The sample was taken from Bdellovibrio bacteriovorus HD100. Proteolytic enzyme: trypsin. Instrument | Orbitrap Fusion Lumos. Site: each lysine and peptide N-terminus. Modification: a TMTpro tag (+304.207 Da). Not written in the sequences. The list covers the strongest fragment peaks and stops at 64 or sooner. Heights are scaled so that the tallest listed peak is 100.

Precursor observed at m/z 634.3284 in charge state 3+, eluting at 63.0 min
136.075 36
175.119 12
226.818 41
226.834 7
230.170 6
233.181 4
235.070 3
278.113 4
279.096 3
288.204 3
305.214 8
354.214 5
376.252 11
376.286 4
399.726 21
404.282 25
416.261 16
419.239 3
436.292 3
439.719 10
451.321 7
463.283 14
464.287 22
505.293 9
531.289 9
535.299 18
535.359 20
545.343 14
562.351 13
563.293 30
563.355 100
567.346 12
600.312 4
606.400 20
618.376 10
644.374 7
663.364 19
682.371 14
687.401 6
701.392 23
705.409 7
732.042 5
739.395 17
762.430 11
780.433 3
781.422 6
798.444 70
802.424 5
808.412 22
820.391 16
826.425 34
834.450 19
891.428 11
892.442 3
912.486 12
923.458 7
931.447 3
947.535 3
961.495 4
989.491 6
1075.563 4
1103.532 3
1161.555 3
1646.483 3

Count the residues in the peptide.
It contains 14 residues.

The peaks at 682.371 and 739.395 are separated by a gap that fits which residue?
A gap of 57.024 fits glycine (G), residue mass 57.021.

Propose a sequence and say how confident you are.
VYDGSYNPGLDQIR - very strong

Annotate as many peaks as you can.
[(798.444, "y7"), (136.075, "Y immonium"), (826.425, "b5"), (404.282, "b1"), (701.392, "y6"), (808.412, "b5-H2O"), (399.726, "y7++"), (739.395, "b4"), (416.261, "y3"), (682.371, "b3"), (567.346, "b2"), (912.486, "y8"), (175.119, "y1"), (531.289, "y4"), (305.214, "whole tag"), (644.374, "y5"), (989.491, "b6"), (781.422, "y7-NH3"), (376.286, "a1"), (961.495, "a6"), (1075.563, "y9"), (278.113, "YN internal"), (1103.532, "b7"), (780.433, "y7-H2O"), (279.096, "YD internal"), (288.204, "y2")]